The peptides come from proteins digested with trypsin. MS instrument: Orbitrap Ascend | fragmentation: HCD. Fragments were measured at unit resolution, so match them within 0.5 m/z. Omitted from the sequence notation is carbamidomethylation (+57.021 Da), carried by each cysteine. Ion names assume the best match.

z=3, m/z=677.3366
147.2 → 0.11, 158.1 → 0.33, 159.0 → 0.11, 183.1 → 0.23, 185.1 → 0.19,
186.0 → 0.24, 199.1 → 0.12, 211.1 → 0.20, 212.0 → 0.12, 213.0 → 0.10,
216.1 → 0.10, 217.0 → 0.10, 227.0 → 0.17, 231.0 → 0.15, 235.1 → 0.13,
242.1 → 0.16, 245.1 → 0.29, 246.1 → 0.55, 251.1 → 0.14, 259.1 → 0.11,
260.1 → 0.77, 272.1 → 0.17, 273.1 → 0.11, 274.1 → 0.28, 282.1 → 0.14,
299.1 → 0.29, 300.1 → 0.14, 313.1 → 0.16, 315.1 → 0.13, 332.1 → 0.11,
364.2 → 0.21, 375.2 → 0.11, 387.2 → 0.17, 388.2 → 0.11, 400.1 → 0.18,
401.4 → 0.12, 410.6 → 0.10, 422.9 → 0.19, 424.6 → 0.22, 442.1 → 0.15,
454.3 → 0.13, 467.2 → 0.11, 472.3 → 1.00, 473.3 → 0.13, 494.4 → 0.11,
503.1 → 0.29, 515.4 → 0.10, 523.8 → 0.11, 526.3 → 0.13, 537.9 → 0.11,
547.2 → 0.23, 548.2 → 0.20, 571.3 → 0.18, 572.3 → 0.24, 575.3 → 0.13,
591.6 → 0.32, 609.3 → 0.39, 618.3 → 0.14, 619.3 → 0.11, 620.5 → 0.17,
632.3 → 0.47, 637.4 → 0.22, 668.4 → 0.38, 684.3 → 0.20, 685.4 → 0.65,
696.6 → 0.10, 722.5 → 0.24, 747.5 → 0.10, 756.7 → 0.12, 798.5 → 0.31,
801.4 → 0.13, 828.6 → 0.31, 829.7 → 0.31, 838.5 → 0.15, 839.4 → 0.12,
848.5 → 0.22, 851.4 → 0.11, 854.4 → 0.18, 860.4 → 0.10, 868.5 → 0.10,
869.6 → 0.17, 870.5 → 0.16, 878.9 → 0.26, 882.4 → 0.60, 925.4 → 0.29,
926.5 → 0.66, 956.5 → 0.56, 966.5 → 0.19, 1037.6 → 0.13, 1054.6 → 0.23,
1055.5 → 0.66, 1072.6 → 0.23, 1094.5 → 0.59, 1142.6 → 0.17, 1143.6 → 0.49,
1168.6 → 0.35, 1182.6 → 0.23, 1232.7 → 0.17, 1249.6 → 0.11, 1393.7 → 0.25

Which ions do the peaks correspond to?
{"y1": 185.1, "y2": 242.1, "y3": 313.1, "y4": 442.1, "y5": 571.3, "y6": 685.4, "y7": 798.5, "y8": 869.6, "y9": 956.5, "y11": 1182.6, "y11++": 591.6, "y13": 1393.7, "y16++": 878.9, "b2": 274.1, "b3": 387.2, "b5": 637.4, "b7": 848.5, "b9++": 537.9, "b11": 1232.7, "a2": 246.1}

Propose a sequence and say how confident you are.
* CLLIHPNPESALNEEAGR[Label:13C(6)15N(4)] (confidence 0.99)

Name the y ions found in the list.
y1, y2, y3, y4, y5, y6, y7, y8, y9, y11, y13 and y16.

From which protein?
Ubiquitin-conjugating enzyme E2 S (UBE2S, Q16763), residues 118 to 135.